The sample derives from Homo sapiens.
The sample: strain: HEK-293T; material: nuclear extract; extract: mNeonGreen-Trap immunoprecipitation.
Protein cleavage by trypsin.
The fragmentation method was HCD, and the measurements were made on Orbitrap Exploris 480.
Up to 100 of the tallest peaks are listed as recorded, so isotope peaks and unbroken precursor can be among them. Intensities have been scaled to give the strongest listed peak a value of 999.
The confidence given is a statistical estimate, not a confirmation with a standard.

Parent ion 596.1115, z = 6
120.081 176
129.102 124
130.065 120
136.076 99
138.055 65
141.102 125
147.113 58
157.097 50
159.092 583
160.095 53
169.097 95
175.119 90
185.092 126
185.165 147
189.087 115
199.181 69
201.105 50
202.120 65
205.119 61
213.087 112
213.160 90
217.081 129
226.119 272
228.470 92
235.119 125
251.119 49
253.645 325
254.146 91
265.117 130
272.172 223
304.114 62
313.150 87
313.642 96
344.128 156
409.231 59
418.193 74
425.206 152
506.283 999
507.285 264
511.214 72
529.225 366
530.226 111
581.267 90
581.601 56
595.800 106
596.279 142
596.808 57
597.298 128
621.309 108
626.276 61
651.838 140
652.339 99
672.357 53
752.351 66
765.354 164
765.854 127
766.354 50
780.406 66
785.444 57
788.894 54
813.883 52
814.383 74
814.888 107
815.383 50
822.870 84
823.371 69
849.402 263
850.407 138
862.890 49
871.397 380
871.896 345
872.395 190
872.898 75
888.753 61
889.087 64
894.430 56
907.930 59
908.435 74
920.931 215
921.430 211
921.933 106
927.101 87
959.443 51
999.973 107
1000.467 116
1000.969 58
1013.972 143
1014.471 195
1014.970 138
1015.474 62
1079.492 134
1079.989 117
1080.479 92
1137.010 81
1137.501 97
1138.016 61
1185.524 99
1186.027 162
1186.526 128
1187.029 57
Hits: {"SESPQPAPDWGSQRPFHRFDDVWPMDPHPR": "good"}
Modified residues: none | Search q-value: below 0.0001 | Protein match: HCLS1-associated protein X-1 (HAX1, O00165) | Organism: Homo sapiens
Fragment annotation:
| m/z | ion |
|---|---|
| 175.119 | y_1 |
| 272.172 | y_2 |
| 409.231 | y_3 |
| 205.119 | y_3++ |
| 506.283 | y_4 |
| 253.645 | y_4++ |
| 621.309 | y_5 |
| 752.351 | y_6 |
| 849.402 | y_7 |
| 425.206 | y_7++ |
| 217.081 | b_2 |
| 304.114 | b_3 |
| 529.225 | b_5 |
| 626.276 | b_6 |
| 511.214 | b_5-H2O |
| 189.087 | a_2 |
| 313.150 | int. SPQ |
| 344.128 | int. PMD |
| 120.081 | Imm-F |
| 159.092 | Imm-W |
| 160.095 | Imm-W isotope |
| 254.146 | y_4++ isotope |
| 507.285 | y_4 isotope |
| 530.226 | b_5 isotope |
| 850.407 | y_7 isotope |